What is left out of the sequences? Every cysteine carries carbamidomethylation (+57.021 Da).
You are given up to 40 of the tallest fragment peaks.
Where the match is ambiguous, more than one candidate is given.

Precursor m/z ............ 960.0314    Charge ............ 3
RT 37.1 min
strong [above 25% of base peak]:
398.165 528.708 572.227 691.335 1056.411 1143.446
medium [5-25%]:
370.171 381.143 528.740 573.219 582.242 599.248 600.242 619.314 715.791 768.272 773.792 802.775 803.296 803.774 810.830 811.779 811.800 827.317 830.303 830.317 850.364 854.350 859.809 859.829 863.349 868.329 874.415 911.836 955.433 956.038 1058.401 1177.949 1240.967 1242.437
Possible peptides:
1. GNPEPPVS(ph)GEM(ox)DDNSLSPEACYECK | 65%
2. GNPEPPVSGEM(ox)DDNS(ph)LSPEACYECK | 25%
Source protein: Fibrillin-1 (FBN1, P35555)
Neutral mass: 2877.072 Da
Labelled peaks (top candidate): a4+ 370.17, b4-NH3+ 381.14, b4+ 398.17, y8++ 528.71, y9++ 572.23, y4+ 599.25, b7+ 691.34, y6+ 830.32, y8+ 1056.41, y9+ 1143.45, y21++ 1240.97

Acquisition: Sampled organism(s): Homo sapiens. Enzyme: trypsin. Spectra were acquired on autoflex.